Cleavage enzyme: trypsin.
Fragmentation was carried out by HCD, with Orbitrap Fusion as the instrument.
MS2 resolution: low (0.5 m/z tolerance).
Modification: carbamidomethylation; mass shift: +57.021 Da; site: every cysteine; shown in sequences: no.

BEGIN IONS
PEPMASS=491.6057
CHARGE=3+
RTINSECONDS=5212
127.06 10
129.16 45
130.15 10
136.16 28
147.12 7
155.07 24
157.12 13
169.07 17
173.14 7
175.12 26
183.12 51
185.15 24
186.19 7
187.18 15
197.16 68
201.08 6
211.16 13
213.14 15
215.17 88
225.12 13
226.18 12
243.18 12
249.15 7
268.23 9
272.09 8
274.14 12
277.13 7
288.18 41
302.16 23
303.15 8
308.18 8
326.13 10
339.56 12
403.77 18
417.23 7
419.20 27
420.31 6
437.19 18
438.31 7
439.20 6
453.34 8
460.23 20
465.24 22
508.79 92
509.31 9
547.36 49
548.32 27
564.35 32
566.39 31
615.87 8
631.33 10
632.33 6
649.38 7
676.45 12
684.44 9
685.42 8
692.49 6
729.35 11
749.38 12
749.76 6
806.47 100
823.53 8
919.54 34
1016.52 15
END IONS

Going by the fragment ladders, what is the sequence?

A neutral mass of 1471.795 Da follows from the precursor at m/z 491.6057 with charge 3+.

y ladder, read from the C-terminal end, beginning with water plus a proton (19.018):
y1 175.12: +156.10 = R
y2 288.18: +113.06 = L/I
y3 417.23: +129.05 = E
y4 564.35: +147.12 = F
y5 692.49: +128.14 = K/Q
y6 749.38: +56.89 = G
y7 806.47: +57.09 = G
y8 919.54: +113.07 = L/I
y9 1016.52: +96.98 = P
Delta (MH+ - last y): 456.28 = an unresolved gap

Together the steps give [456.28 Da]PLGG(K/Q)FELR, with each open stretch written as its mass. L stands for leucine or isoleucine, which have the same mass.

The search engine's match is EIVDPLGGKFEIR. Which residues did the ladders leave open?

Gap 456.28 -> EIVD (456.222)
The whole peptide comes to 1471.803 Da, against 1471.795 measured.

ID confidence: 99%
Matched peaks: 157.12 y1-H2O, 175.12 y1, 215.17 a2, 225.12 b2-H2O, 243.18 b2, 288.18 y2, 339.56 y9+++, 403.77 y7++, 417.23 y3, 460.23 y8++, 508.79 y9++, 564.35 y4, 566.39 y10++, 615.87 y11++, 649.38 b6-H2O, 692.49 y5, 749.38 y6, 806.47 y7, 919.54 y8, 1016.52 y9